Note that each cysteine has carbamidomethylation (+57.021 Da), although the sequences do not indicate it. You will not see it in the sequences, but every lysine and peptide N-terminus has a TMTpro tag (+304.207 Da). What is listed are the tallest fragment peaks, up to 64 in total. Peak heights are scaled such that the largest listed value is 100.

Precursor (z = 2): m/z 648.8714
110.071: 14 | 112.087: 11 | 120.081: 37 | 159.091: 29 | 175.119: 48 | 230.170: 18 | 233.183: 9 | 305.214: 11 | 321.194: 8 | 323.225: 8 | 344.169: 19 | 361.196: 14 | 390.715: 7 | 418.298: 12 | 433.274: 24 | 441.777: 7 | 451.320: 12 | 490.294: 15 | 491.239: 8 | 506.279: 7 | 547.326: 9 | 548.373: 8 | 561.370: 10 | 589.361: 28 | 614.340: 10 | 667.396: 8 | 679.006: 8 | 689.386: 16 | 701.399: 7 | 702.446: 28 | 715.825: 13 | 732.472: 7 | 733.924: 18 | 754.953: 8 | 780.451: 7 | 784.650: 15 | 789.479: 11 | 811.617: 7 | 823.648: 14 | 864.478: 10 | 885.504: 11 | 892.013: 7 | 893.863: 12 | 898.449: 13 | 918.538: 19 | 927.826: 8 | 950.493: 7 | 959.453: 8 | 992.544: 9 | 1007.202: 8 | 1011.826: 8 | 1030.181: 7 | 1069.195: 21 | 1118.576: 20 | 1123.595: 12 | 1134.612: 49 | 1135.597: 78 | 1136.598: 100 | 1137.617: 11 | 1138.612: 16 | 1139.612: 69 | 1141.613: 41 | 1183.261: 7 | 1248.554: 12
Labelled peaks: 175.119 -> y1 +R, 361.196 -> y2 +W, 864.478 -> y7, 433.274 -> b1 +Q, 490.294 -> b2 +G, 589.361 -> b3 +V, 702.446 -> b4 +L, 789.479 -> b5 +S, 344.169 -> y2-NH3, 491.239 -> y3-NH3, 918.538 -> b6-H2O, 561.370 -> a3, 112.087 -> imm. R-NH3, 120.081 -> imm. F, 159.091 -> imm. W, 305.214 -> intact tag
Interpretation: QGVLSFWR (confident)
Monoisotopic mass: 1295.7311 Da | Precursor error: -2.2 ppm | Intensity explained: 29% | Bonds covered: 7 of 7 | Observed mass: 1295.728 Da | Cleavage: one end was not made by the enzyme | Stretches of unproven order: none

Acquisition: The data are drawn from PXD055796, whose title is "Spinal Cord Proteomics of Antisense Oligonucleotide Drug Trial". The sample derives from Homo sapiens. Sample details: run type: fraction series; material: spinal cord tissue; extract: high-pH reversed-phase peptide fraction; fraction: 28. Enzyme used for proteolysis: trypsin. Acquisition: HCD on Orbitrap Astral.